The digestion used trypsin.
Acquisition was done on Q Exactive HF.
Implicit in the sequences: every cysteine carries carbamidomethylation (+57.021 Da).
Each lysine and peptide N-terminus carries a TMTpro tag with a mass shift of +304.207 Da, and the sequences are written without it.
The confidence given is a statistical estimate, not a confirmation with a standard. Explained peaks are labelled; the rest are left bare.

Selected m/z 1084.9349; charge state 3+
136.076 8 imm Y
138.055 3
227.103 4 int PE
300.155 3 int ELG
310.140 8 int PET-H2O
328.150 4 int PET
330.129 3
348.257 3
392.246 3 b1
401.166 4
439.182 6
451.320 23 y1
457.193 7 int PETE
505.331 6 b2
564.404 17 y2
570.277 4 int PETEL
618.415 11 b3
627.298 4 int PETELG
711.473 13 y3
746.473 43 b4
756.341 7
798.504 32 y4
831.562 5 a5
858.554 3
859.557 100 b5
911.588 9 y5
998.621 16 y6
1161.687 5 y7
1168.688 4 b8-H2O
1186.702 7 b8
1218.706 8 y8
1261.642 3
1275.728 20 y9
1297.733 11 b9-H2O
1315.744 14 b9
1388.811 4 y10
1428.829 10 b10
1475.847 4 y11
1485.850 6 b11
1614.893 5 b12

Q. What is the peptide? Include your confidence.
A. SILQLPETELGEYSLGGYSISFLK (prob. 99%)

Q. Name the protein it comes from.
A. Ubiquitin-like 7 (Ubl7, A0A8I5ZWS3), residues 44 to 67.

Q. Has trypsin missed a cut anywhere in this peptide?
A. None were missed.

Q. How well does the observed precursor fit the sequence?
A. Calculated m/z 1084.9348 implies an error of +0.1 ppm.

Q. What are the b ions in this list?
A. b1, b2, b3, b4, b5, b8, b9, b10, b11 and b12.